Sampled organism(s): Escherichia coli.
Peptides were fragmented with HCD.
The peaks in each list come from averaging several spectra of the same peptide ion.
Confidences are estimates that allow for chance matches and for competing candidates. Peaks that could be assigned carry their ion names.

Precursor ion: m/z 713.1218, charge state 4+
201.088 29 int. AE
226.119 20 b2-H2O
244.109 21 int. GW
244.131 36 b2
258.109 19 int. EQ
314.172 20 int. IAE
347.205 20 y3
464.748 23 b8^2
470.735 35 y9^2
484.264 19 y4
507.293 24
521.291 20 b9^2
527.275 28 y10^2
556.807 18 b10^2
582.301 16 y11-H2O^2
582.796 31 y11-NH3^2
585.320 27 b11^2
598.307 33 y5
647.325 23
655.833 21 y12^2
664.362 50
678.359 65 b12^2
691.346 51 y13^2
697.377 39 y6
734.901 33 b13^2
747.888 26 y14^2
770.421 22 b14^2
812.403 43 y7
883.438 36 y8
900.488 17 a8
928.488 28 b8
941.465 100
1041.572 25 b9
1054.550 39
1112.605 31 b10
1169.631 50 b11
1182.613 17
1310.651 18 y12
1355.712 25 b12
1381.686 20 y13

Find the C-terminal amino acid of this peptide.
R, arginine.

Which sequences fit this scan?
DKTDRIQALAGWIAEQIGADVNHATR
Match confidence: secure, 99%
Close rivals: none in contention

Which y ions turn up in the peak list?
y3, y4, y5, y6, y7, y8, y9, y10, y12, y13 and y14.

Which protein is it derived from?
Glycine--tRNA ligase beta subunit (glyS, P00961), residues 363 to 388.

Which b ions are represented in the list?
b2, b8, b9, b10, b11, b12, b13 and b14.